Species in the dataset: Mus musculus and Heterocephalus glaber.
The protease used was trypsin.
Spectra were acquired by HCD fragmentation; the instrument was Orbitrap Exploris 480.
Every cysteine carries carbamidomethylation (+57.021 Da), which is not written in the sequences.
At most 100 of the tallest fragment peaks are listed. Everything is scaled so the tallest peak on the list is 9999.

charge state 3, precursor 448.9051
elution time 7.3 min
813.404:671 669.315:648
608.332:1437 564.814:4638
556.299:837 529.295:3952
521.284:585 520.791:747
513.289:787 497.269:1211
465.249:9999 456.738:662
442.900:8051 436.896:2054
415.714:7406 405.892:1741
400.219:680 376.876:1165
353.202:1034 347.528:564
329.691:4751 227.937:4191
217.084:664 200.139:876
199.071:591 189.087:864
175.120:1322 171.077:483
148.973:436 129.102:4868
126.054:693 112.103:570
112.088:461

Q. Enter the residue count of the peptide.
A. Residues: 12.

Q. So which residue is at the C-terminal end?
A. That is arginine (R).

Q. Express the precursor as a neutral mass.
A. 1343.693 Da, found by subtracting 1.00728 from the m/z and multiplying the difference by 3.

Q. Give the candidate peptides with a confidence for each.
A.
1. ESAKVGDQAQRR (0.99)

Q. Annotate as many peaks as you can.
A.
175.120,y1+ +R
329.691,y5++
415.714,y7++ +GD
465.249,y8++ +V
529.295,y9++ +K
353.202,y9+++
564.814,y10++ +A
376.876,y10+++
608.332,y11++ +S
405.892,y11+++
217.084,b2+ +ES
513.289,y4-NH3+
813.404,y7-NH3+
456.738,y8-NH3++
520.791,y9-NH3++
556.299,y10-NH3++
199.071,b2-H2O+
497.269,b5-H2O+
669.315,b7-H2O+
189.087,a2+
442.900,prec-H2O+++
200.139,int(AK)
400.219,int(KVGD)
112.088,R-NH3 immonium